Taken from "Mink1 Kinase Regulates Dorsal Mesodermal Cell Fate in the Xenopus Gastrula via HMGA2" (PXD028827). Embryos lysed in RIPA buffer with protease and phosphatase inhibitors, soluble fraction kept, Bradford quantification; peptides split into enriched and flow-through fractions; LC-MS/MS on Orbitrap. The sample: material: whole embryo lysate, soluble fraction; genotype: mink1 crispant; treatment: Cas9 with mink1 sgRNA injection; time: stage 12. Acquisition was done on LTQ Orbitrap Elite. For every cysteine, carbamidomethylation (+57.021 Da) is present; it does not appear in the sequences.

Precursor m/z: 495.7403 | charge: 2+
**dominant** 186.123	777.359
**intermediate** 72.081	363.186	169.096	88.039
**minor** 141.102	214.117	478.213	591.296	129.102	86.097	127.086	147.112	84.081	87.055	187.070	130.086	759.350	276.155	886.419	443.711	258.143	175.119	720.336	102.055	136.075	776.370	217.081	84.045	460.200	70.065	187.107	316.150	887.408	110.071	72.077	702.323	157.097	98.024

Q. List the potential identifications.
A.
1. NVGQ(+0.98)LDSEK [high]

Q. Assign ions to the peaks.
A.
- imm. V, 72.081
- imm. E-H2O, 84.045
- imm. K-NH3, 84.081
- imm. L/I, 86.097
- a1, 87.055
- imm. D, 88.039
- imm. E, 102.055
- y1-H2O, 129.102
- y1-NH3, 130.086
- y1, 147.112
- VG internal, 157.097
- a2, 186.123
- GQ(+0.98) internal, 187.070
- b2, 214.117
- SE internal, 217.081
- y2-H2O, 258.143
- y2, 276.155
- LDS internal, 316.150
- y3, 363.186
- y4-H2O, 460.200
- y4, 478.213
- y5, 591.296
- y6-H2O, 702.323
- y6, 720.336
- y7-H2O, 759.350
- y7, 777.359

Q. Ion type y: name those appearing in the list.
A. y1, y2, y3, y4, y5, y6 and y7.

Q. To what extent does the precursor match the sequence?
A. The theoretical m/z is 495.7406, which gives an error of -0.5 ppm.